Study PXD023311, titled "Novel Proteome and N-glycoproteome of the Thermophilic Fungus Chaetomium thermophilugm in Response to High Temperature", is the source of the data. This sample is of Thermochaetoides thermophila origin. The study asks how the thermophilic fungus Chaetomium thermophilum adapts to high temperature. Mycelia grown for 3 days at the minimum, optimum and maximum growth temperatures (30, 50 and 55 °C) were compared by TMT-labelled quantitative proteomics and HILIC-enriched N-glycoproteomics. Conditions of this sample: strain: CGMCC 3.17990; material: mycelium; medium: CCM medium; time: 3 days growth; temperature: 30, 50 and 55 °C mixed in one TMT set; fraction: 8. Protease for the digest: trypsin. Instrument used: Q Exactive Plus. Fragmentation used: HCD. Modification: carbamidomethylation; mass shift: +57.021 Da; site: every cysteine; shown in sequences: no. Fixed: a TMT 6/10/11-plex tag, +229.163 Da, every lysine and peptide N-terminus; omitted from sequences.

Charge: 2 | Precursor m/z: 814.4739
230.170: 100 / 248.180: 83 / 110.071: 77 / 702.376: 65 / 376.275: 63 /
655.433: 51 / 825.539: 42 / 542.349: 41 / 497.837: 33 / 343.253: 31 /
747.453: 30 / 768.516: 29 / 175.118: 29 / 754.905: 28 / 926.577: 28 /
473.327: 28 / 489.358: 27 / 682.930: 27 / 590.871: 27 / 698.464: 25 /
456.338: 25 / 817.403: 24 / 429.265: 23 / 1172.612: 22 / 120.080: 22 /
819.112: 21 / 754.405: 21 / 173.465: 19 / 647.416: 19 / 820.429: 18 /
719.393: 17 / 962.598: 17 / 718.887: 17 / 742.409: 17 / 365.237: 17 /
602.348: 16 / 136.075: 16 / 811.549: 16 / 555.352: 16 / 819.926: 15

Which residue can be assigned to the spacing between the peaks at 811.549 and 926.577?
The gap equals 115.028 and corresponds to asparagine (N) with deamidation, which has a residue mass of 115.027.

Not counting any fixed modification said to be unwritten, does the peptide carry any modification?
Yes, it carries deamidation on N6.

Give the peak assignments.
175.118 [y1+ +R]; 702.376 [y6+]; 817.403 [y7+ +N(deam)]; 1172.612 [y10+ +LEL]; 343.253 [b1+ +L]; 456.338 [b2+ +I]; 698.464 [b4+ +LE]; 811.549 [b5+ +L]; 926.577 [b6+ +N(deam)]; 230.170 [whole tag]

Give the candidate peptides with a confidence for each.
LILELN(deam)GEEIVR
Posterior probability: 0.99
Alternatives: nothing close